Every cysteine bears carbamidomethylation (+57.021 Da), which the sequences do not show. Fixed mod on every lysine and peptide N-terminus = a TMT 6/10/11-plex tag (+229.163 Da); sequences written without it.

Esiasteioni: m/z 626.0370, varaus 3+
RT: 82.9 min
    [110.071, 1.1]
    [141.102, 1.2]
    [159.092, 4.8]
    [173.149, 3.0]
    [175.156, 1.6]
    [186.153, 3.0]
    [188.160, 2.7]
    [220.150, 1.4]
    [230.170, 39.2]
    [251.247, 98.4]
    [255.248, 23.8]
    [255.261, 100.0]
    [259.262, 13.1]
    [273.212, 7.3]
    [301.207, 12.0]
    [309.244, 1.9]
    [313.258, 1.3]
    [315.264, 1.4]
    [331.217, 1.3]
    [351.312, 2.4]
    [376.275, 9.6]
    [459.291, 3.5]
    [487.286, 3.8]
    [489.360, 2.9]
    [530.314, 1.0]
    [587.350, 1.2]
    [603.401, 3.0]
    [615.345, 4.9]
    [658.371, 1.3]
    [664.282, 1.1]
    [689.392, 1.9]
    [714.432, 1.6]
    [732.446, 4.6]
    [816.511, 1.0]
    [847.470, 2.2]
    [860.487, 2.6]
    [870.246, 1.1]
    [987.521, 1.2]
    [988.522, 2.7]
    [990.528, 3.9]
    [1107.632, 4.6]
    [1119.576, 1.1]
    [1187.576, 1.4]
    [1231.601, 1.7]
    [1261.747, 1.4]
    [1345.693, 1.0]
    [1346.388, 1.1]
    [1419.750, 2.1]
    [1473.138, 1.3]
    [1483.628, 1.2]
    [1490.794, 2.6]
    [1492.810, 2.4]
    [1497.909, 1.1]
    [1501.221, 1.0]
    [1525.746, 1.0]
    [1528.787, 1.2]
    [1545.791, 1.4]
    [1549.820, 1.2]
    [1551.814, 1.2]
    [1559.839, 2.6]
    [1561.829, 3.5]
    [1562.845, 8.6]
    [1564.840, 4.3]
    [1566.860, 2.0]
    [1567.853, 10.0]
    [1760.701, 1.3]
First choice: AWQGKDENIK
Posterior probability: 0.90
Modified residues: only the fixed ones | Matched intensity: 23% | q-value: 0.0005 | Source protein: Fructose-bisphosphate aldolase (MGAL_10B028849, A0A8B6BVI8) | Taxon: Mytilus galloprovincialis | Neutral mass: 1875.089 Da
Fragment assignments: 159.092 [imm(W)] | 230.170 [intact tag] | 273.212 [a1] | 301.207 [b1] | 376.275 [y1] | 459.291 [a2] | 487.286 [b2] | 489.360 [y2] | 587.350 [a3] | 603.401 [y3] | 615.345 [b3] | 714.432 [y4-H2O] | 732.446 [y4] | 847.470 [y5] | 1261.747 [y7]

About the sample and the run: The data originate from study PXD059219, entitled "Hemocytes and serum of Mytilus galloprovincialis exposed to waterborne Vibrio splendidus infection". Organism of origin: Mytilus galloprovincialis. Protein digestion was performed with trypsin. The peptides were measured on LTQ Orbitrap Elite.